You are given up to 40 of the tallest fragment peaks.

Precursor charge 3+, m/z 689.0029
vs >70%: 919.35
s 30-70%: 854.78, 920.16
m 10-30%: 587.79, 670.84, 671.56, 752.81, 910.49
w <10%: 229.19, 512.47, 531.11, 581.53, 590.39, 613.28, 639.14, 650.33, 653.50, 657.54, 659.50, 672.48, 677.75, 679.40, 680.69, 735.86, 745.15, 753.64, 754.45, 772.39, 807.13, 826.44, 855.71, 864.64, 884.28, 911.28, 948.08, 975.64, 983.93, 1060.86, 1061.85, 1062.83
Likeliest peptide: VEEGFQVDAFWHQGFLR
Probability correct: 90%
Modified residues: none
Chemical formula: C97H133N25O26
Mass error: +0.7 ppm
Peaks accounted for: {"b(2)": 229.19, "y(9)^2+": 581.53, "y(10)^2+": 639.14, "y(11)-H2O^2+": 679.40, "y(12)^2+": 752.81, "b(7)-NH3": 772.39, "y(14)^2+": 854.78, "y(15)^2+": 919.35, "b(9)": 975.64, "y(16)^2+": 983.93}

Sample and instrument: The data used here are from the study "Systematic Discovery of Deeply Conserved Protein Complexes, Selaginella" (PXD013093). The sample was obtained from Selaginella moellendorffii. Sample details: run type: fraction series; material: green tissue; extract: native protein extract, size exclusion chromatography; fraction: SEC fraction 33. Proteolytic enzyme: trypsin. Spectrometer: Orbitrap Fusion Lumos. Low-resolution MS/MS; allow 0.5 m/z on fragment masses.